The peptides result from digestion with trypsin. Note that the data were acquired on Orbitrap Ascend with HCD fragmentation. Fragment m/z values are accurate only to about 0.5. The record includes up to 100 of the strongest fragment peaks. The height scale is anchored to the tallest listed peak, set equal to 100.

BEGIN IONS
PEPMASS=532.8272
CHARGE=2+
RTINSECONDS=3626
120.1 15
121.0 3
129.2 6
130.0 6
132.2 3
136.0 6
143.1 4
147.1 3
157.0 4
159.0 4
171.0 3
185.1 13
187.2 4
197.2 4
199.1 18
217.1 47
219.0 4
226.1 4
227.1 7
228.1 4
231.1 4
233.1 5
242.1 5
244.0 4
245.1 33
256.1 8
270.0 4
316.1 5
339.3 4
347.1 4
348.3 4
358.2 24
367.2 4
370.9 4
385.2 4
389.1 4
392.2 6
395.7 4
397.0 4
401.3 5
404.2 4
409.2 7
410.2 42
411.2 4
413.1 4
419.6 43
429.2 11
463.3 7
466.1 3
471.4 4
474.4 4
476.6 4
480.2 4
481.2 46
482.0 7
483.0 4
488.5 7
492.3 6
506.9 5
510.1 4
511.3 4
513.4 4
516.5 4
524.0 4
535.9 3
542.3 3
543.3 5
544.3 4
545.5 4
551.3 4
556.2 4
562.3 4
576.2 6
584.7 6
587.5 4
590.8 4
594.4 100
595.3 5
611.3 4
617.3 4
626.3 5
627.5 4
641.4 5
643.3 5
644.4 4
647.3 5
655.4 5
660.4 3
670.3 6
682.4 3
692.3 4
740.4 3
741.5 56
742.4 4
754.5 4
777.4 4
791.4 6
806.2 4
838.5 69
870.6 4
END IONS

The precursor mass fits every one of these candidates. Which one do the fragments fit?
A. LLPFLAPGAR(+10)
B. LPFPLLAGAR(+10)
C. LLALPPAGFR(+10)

The answer is LLPFLAPGAR(+10), option A.

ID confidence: 0.99
Explained peaks:
- 120.1: imm. F
- 185.1: y1
- 199.1: a2
- 227.1: b2
- 256.1: y2
- 392.2: y4-H2O
- 410.2: y4
- 411.2: y4 13C
- 419.6: y8++
- 471.4: b4
- 481.2: y5
- 594.4: y6
- 595.3: y6 13C
- 655.4: b6
- 741.5: y7
- 742.4: y7 13C
- 838.5: y8